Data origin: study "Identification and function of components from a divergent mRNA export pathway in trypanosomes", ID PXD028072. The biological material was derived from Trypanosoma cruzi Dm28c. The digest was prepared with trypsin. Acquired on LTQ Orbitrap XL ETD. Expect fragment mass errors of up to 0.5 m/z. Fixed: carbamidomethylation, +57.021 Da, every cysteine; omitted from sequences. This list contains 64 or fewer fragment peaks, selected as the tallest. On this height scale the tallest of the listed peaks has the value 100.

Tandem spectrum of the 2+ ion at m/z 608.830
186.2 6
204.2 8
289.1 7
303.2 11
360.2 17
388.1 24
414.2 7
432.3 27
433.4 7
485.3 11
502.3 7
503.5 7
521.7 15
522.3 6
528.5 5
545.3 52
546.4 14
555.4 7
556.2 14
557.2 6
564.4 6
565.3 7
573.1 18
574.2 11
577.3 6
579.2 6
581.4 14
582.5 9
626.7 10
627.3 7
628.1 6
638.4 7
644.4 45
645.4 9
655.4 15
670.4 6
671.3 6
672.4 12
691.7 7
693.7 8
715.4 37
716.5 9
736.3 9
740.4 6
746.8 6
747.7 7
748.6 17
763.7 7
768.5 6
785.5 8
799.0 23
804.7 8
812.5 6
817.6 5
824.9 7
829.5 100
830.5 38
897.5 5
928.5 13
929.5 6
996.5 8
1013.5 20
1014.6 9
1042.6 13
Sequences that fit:
1. SSNVNAVLEVGK (0.99)
PTMs: none | Molecular formula: C51H89N15O19 | Theoretical neutral mass: 1215.6459 Da | Share of listed intensity explained: 71% | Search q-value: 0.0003 | Organism: Trypanosoma cruzi | Measured neutral mass: 1215.645 Da | Residues the ladder does not order: G11-K12
Peak assignments:
829.5: y8
545.3: y5
644.4: y6
830.5: y8 isotope
715.4: y7
432.3: y4
388.1: b4
1013.5: b10
360.2: a4
655.4: b7-NH3
546.4: y5 isotope
556.2: b6-NH3
1042.6: y10
928.5: y9
672.4: b7
303.2: y3
485.3: b5-NH3
716.5: y7 isotope
645.4: y6 isotope
1014.6: b10 isotope
996.5: b10-NH3
785.5: b8
204.2: y2
289.1: b3
627.3: y6-NH3
502.3: b5
433.4: y4 isotope
414.2: y4-H2O
555.4: b6-H2O
565.3: y11²⁺
768.5: b8-NH3
929.5: y9 isotope
186.2: y2-H2O
557.2: b6-NH3 isotope
812.5: y8-NH3
897.5: b9-NH3